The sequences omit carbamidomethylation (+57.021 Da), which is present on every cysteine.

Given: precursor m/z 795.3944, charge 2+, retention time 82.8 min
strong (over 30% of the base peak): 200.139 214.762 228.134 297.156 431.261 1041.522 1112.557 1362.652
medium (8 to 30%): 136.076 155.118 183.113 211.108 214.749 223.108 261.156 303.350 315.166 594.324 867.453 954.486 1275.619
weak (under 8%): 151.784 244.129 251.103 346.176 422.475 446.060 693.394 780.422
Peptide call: NLSYASSSSVYGLNK (confidence 0.99)
Chemical formula: C69H108N18O25; Monoisotopic mass: 1588.7733 Da; Mass error: +0.6 ppm; Bond coverage: 11 of 14; Residues the ladder does not order: N1-L2, G12-L13, N14-K15
Fragment ions:
* 200.139 = a2
* 297.156 = b3-H2O
* 228.134 = b2
* 1112.557 = y11
* 1041.522 = y10
* 1362.652 = y13
* 431.261 = y4
* 594.324 = y5
* 1275.619 = y12
* 954.486 = y9
* 223.108 = internal SY-CO
* 136.076 = imm(Y)
* 211.108 = b2-NH3
* 261.156 = y2
* 315.166 = b3
* 867.453 = y8
* 780.422 = y7
* 244.129 = y2-NH3
* 693.394 = y6
* 251.103 = internal SY

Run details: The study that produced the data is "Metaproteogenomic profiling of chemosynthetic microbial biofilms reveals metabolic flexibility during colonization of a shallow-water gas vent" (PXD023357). Proteins extracted in Laemmli buffer with DTT, sonication, 95 °C, then urea; SDS-PAGE in-gel tryptic digest; label-free nanoLC-MS/MS on C18 with Q Exactive HF, data-dependent top-20 HCD; X!Tandem search against metagenomes. Sample details: organism: microbial mat metagenome (Epsilon- and Gammaproteobacteria); material: filamentous microbial biofilm; setting: shallow-water marine gas vent, about 3 m depth; extract: total protein, Laemmli buffer and urea, in-gel trypsin digest; method: label-free nanoLC-MS/MS, C18, Q Exactive HF, data-dependent acquisition. Protein cleavage by trypsin.